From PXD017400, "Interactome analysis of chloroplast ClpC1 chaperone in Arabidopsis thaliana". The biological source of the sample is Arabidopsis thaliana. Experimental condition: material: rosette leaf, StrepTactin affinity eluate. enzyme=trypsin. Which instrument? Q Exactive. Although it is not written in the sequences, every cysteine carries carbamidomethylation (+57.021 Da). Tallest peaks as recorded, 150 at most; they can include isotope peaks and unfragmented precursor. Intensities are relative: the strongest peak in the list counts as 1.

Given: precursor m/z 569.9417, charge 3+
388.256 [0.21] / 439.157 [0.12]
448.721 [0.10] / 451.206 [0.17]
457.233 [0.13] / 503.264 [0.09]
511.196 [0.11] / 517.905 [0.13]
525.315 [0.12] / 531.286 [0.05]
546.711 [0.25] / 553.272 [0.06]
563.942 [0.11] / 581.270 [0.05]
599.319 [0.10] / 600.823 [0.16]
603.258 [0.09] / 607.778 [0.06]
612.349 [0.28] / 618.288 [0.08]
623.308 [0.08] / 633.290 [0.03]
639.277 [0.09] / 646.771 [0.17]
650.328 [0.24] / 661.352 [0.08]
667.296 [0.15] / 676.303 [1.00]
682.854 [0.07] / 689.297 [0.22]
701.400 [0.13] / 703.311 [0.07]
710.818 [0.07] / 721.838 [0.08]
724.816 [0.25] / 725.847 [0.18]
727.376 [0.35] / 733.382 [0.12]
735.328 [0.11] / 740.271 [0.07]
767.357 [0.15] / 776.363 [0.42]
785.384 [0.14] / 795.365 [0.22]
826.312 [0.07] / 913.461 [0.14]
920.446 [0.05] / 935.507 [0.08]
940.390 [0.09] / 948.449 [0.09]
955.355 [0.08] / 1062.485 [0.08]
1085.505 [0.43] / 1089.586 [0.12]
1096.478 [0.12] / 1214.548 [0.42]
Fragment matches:
- 388.256: y4
- 525.315: y5
- 612.349: y6
- 727.376: y7
- 913.461: y8
- 457.233: y8 2+
- 1085.505: y10
- 1214.548: y11
- 607.778: y11 2+
- 676.303: y12 2+
- 725.847: y13 2+
- 776.363: y14 2+
- 795.365: b8
- 1096.478: b10
- 689.297: b13 2+
- 724.816: b14 2+
- 448.721: y8-NH3 2+
- 667.296: y12-H2O 2+
- 767.357: y14-H2O 2+
- 563.942: p-H2O 3+
- 439.157: internal HEGD
Match: GVTVHEGDWDSHGAIK
Certainty: 99%
Modifications: none
Molecular formula: C74H110N22O25
Calculated monoisotopic mass: 1706.8012 Da
Precursor error: +1.2 ppm
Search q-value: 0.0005
Neutral mass: 1706.803 Da
Termini: one end was not made by the enzyme